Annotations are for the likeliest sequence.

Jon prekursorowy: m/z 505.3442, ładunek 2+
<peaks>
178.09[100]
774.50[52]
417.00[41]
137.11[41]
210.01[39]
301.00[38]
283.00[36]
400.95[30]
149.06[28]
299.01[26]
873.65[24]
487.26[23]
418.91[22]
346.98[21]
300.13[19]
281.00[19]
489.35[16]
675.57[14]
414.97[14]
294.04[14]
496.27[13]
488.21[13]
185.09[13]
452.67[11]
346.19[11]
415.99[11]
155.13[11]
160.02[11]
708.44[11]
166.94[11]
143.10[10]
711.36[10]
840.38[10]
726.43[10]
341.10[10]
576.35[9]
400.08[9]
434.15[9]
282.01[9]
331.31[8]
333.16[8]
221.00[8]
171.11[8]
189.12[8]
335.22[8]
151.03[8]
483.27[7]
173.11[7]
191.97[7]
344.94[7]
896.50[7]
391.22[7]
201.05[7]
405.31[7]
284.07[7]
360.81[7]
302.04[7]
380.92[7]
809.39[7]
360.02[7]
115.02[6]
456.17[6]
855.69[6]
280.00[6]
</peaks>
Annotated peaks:
774.50,y7
137.11,y1-H2O
873.65,y8
489.35,y4
675.57,y6
496.27,parent-H2O++
155.13,y1
576.35,y5
335.22,b3
What it could be: {"K[+8.0142]VVVSPTK[+8.0142]K[+8.0142]": 0.99}
Calculated mass: 1008.6758 Da
Backbone bonds with an ion: 6 of 8
Species: Homo sapiens
Residues the ladder does not order: P6-K8

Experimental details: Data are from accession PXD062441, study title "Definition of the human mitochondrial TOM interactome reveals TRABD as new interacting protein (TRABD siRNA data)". The sample derives from Homo sapiens. The proteins underwent trypsin digestion. Acquisition: HCD on Orbitrap Ascend. Expect fragment mass errors of up to 0.5 m/z.